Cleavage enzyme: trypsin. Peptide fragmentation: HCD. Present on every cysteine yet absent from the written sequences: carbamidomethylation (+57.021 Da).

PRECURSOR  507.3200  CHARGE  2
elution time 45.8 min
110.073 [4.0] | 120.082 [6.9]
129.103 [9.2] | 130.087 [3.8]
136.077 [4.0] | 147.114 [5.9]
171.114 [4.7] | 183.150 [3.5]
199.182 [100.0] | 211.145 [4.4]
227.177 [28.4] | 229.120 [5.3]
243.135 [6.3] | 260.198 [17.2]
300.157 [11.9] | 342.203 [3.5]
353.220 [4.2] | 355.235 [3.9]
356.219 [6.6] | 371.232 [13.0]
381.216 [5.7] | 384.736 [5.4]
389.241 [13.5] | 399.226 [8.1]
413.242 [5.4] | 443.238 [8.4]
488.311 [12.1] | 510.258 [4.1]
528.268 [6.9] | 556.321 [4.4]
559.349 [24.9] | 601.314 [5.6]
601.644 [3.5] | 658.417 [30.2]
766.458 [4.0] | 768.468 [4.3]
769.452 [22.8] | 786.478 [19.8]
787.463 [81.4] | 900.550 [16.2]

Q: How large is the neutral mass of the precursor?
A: The value is 1012.625 Da, the product of (m/z − 1.00728) and 2.

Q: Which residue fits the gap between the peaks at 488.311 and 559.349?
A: Gap 71.038: alanine (A), residue mass 71.037.

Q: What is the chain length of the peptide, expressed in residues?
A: 9 amino acid residues.

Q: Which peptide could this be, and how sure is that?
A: IIQ[Deamidated]VAVELK
Estimated probability: 99%

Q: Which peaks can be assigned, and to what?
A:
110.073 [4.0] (none) | 120.082 [6.9] (none)
129.103 [9.2] (y1-H2O) | 130.087 [3.8] (y1-NH3)
136.077 [4.0] (none) | 147.114 [5.9] (y1)
171.114 [4.7] (int(VA)) | 183.150 [3.5] (none)
199.182 [100.0] (a2) | 211.145 [4.4] (none)
227.177 [28.4] (b2) | 229.120 [5.3] (int(Q[Deamidated]V))
243.135 [6.3] (int(IQ[Deamidated])) | 260.198 [17.2] (y2)
300.157 [11.9] (int(Q[Deamidated]VA)) | 342.203 [3.5] (int(IQ[Deamidated]V))
353.220 [4.2] (none) | 355.235 [3.9] (none)
356.219 [6.6] (b3) | 371.232 [13.0] (y3-H2O)
381.216 [5.7] (none) | 384.736 [5.4] (none)
389.241 [13.5] (y3) | 399.226 [8.1] (int(Q[Deamidated]VAV))
413.242 [5.4] (int(IQ[Deamidated]VA)) | 443.238 [8.4] (none)
488.311 [12.1] (y4) | 510.258 [4.1] (none)
528.268 [6.9] (none) | 556.321 [4.4] (none)
559.349 [24.9] (y5) | 601.314 [5.6] (none)
601.644 [3.5] (none) | 658.417 [30.2] (y6)
766.458 [4.0] (none) | 768.468 [4.3] (none)
769.452 [22.8] (y7-H2O) | 786.478 [19.8] (none)
787.463 [81.4] (y7) | 900.550 [16.2] (y8)

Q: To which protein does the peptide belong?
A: Breast cancer anti-estrogen resistance protein 3 (BCAR3, O75815), residues 630 to 638.